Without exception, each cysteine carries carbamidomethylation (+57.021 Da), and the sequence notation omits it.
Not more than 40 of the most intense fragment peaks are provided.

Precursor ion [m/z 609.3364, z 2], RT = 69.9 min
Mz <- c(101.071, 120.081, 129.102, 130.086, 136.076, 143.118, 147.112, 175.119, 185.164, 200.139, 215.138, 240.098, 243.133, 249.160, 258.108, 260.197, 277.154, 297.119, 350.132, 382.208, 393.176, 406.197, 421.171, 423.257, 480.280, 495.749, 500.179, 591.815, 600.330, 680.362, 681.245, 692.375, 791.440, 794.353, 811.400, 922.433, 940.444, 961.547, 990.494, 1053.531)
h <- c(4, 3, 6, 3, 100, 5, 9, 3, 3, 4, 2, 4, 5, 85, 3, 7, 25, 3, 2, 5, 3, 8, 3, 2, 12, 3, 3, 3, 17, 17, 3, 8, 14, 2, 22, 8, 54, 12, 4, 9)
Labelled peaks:
175.119  y1
692.375  y5
791.440  y6
961.547  y8
240.098  b2-NH3
297.119  b3-NH3
101.071  a1
600.330  precursor-H2O++
120.081  immonium F
Peptide call: QQGIVEQFIR
How sure: probable, 90%
Mods: none | Molecular formula: C54H88N16O16 | Calculated monoisotopic mass: 1216.6564 Da | Mass error: +1.5 ppm | Matched intensity: 14% | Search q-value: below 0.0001 | Precursor neutral mass: 1216.658 Da | Stretches of unproven order: G3-I4, E6-I9
Looks chimeric with: YLEMAEGYIK, charge 2, m/z 608.80; its peaks: y1 147.112, y2 260.197, b2 277.154, b3 406.197, y3 423.257, y4 480.280, y6 680.362, y7 811.400, y8 940.444, y9 1053.531

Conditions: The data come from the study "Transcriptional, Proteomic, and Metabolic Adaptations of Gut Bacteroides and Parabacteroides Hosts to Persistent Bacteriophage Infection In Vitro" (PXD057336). The protease used was trypsin. Data were collected with HCD fragmentation on Orbitrap Exploris 480.